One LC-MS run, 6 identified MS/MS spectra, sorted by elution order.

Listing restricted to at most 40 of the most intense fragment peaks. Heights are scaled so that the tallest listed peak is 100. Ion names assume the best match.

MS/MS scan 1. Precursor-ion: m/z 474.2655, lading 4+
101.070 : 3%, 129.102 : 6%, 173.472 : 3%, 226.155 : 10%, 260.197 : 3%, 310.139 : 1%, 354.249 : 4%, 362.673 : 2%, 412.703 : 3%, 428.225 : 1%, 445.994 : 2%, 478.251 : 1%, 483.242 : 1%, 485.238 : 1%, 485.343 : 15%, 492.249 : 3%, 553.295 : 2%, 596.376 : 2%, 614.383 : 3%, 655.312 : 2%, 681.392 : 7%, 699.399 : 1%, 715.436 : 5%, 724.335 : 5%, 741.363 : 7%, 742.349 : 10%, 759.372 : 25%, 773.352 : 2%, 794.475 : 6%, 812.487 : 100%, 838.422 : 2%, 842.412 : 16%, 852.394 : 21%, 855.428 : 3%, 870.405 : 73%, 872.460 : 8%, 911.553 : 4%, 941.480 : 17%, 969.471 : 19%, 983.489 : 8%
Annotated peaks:
260.197	y2 +KL
485.343	y4 +PK
614.383	y5 +E
715.436	y6 +T
812.487	y7 +P
911.553	y8 +V
445.994	y17⁴⁺
855.428	b9
428.225	b9²⁺
983.489	b10 +Q
492.249	b10²⁺
596.376	y5-H2O
794.475	y7-H2O
483.242	b10-H2O²⁺
354.249	internal-PKK
553.295	internal-PTEPK
681.392	internal-PTEPKK
101.070	imm. Q
Peptide: IPERAGSGSQVPTEPKKL
Match confidence: highly likely
Molecular formula: C82H140N24O27
Share of listed intensity explained: 42%
Source protein: Syndecan-4 (SDC4, P31431)

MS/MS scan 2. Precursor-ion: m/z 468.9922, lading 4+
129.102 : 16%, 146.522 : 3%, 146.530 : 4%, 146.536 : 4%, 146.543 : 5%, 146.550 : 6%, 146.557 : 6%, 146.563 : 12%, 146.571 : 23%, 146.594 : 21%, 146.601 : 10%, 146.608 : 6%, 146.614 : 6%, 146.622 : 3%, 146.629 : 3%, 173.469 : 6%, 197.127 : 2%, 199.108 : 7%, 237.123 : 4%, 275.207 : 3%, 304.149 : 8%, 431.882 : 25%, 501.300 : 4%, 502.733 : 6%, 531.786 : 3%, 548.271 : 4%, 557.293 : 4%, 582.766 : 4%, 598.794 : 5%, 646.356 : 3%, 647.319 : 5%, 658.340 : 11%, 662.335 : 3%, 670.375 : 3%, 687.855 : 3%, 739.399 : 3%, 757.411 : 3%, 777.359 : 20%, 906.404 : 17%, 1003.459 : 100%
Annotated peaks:
275.207	y2 +KK
662.335	y5 +EEE
777.359	y6 +D
906.404	y7 +E
1003.459	y8 +P
757.411	b7
129.102	y1-H2O
739.399	b7-H2O
Peptide: VTKEGLELPEDEEEKK
Match confidence: highly likely
Molecular formula: C80H133N19O32
Share of listed intensity explained: 43%

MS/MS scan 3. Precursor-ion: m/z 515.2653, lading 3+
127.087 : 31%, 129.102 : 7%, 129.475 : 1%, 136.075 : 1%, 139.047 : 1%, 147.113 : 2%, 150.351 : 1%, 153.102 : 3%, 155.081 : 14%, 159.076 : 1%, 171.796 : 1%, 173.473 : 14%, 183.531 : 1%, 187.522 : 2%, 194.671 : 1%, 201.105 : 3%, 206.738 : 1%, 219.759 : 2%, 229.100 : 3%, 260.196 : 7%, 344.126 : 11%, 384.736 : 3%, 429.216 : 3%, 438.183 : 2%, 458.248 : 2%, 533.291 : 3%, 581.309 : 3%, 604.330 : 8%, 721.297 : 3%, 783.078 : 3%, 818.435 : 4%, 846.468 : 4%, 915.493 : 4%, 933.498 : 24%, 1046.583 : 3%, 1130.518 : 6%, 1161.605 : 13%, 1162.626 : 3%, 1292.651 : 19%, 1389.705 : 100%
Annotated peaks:
147.113	y1 +K
260.196	y2 +I
533.291	y5 +SGE
604.330	y6 +A
846.468	y8 +NK
933.498	y9 +S
1046.583	y10 +I
1161.605	y11 +D
581.309	y11²⁺
1292.651	y12 +M
1389.705	y13 +P
155.081	b2 +GP
129.102	y1-H2O
915.493	y9-H2O
458.248	y9-H2O²⁺
127.087	a2
159.076	internal-AS
201.105	internal-PM-CO
229.100	internal-PM
344.126	internal-PMD
Peptide: GPPMDISNKASGEIK
Match confidence: almost certain
Molecular formula: C65H110N18O23S
Share of listed intensity explained: 82%
Source protein: Transmembrane 9 superfamily member 2 (TM9SF2, Q99805)

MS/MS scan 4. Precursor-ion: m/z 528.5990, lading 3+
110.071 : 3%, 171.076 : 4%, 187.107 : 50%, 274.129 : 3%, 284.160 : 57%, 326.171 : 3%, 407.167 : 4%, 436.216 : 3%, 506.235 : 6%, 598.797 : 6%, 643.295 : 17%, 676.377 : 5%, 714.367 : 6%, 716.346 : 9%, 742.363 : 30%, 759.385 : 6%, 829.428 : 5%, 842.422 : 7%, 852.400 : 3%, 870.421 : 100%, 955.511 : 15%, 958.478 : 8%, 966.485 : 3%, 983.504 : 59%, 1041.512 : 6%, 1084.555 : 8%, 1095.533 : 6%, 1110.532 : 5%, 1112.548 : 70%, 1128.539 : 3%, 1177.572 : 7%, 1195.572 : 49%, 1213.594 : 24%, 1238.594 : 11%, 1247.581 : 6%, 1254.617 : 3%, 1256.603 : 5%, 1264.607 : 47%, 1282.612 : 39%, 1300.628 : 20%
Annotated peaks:
187.107	y2 +PA
284.160	y3 +P
714.367	y7
842.422	y8 +Q
407.167	b4
506.235	b5 +V
643.295	b6 +H
742.363	b7 +V
870.421	b8 +Q
983.504	b9 +I
1112.548	b10 +E
1213.594	b11 +T
1300.628	b12 +S
274.129	b3-H2O
966.485	b9-NH3
1282.612	b12-H2O
955.511	a9
1084.555	a10
110.071	imm. H
Peptide: GPHDVHVQIETSPPA
Match confidence: almost certain
Molecular formula: C69H106N20O23
Share of listed intensity explained: 72%
Source protein: L-amino-acid oxidase (IL4I1, Q96RQ9)

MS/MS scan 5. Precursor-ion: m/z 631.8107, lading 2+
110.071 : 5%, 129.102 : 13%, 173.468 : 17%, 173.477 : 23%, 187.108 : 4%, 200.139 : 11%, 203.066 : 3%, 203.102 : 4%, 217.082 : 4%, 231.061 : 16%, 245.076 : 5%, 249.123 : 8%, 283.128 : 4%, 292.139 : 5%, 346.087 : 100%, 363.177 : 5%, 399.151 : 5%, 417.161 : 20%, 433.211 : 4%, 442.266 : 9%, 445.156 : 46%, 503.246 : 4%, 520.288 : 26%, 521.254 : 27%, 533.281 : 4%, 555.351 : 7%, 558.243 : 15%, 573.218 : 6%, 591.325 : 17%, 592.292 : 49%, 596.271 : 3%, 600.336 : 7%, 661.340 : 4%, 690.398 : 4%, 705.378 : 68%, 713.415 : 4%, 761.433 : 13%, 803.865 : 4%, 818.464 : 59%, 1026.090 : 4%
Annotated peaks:
521.254	y5
592.292	y6 +A
705.378	y7 +I
818.464	y8 +I
231.061	b2 +DD
346.087	b3 +D
445.156	b4 +V
558.243	b5 +I
503.246	y5-H2O
203.066	a2
417.161	a4
200.139	internal-AK
442.266	internal-IAKE
Peptide: DDDVIIAKEGTS
Match confidence: almost certain
Molecular formula: C52H87N13O23
Share of listed intensity explained: 67%
Source protein: Microfibril-associated glycoprotein 3 (MFAP3, P55082)

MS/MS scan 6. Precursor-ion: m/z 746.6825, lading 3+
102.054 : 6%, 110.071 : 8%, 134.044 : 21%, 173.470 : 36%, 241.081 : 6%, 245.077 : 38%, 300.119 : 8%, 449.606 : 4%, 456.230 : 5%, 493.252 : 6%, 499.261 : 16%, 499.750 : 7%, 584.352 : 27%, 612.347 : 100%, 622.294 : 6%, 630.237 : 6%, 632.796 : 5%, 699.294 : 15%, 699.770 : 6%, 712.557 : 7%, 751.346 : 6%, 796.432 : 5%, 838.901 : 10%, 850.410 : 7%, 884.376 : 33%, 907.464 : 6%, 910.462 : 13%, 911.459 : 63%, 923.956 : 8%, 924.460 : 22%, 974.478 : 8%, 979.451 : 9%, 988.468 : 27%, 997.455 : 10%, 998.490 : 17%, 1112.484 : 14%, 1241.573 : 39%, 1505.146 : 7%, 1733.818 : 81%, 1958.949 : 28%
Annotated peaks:
134.044	y1 +D
699.294	y6
884.376	y8 +GQ
997.455	y9 +L
1112.484	y10 +D
499.261	b4
612.347	b5 +L
796.432	b7 +PS
911.459	b8 +D
456.230	b8²⁺
998.490	b9 +S
499.750	b9²⁺
1241.573	b11 +QD
838.901	b15²⁺
1733.818	b16 +G
923.956	b17²⁺ +L
988.468	b18²⁺ +E
245.077	y2-H2O
979.451	y9-H2O
584.352	a5
300.119	internal-PSD
630.237	internal-PSDSQD
102.054	imm. E
110.071	imm. H
Peptide: LDRNLPSDSQDLGQHGLEED
Match confidence: almost certain
Molecular formula: C91H144N28O38
Share of listed intensity explained: 77%
Source protein: Serglycin (SRGN, P10124)

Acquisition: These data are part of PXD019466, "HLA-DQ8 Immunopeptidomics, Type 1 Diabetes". This sample is of Homo sapiens origin. Experimental condition: material: B lymphoblastoid cells (EBV-transformed), HLA-DQ8 immunopurified peptides; extract: anti-HLA-DQ immunoaffinity, acid elution. These peptides were analyzed without prior protease digestion. MS/MS acquired on Orbitrap Fusion.